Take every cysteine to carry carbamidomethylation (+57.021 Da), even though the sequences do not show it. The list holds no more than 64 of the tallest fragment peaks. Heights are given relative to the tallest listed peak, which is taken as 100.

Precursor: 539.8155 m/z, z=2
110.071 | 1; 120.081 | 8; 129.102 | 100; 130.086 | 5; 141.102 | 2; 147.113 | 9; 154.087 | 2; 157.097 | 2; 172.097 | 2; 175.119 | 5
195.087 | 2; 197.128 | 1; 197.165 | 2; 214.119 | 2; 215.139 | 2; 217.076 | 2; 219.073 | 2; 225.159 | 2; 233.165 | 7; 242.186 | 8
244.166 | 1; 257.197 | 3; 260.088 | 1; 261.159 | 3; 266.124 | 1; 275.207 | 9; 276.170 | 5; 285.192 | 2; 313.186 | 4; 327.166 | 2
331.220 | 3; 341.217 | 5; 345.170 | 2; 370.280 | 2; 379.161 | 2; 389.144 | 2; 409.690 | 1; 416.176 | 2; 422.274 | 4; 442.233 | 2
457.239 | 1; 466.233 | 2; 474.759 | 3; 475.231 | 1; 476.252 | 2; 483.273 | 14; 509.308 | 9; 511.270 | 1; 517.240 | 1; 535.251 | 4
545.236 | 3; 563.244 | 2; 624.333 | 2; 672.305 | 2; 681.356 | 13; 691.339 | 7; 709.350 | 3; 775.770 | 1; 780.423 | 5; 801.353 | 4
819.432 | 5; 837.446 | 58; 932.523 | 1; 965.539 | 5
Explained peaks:
147.113,y1
275.207,y2
422.274,y3
509.308,y4
624.333,y5
681.356,y6
780.423,y7
837.446,y8
965.539,y9
483.273,y9++
242.186,b2
932.523,b9
129.102,y1-H2O
130.086,y1-NH3
257.197,y2-H2O
819.432,y8-H2O
474.759,y9-NH3++
225.159,b2-NH3
157.097,internal GV
214.119,internal GVG
260.088,internal GDS
276.170,internal FK
285.192,internal KGV
120.081,F immonium
Match: LKGVGDSFKK - high, 99%
Modified residues: none
Molecular formula: C49H83N13O14
Theoretical neutral mass: 1077.6182 Da
Mass error: -1.7 ppm
Protein match: Hypoxia up-regulated protein 1 (HYOU1, Q9Y4L1)
Order not shown by the fragments: none

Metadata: The sample was prepared from Homo sapiens. Experimental condition: clinical group: histologically normal; time: adult; material: pancreas; extract: basic reversed-phase peptide fractionation; method: basic reversed-phase fractionation, LTQ Orbitrap Elite; fraction: 07. The peptides result from digestion with trypsin. Dissociation method: HCD.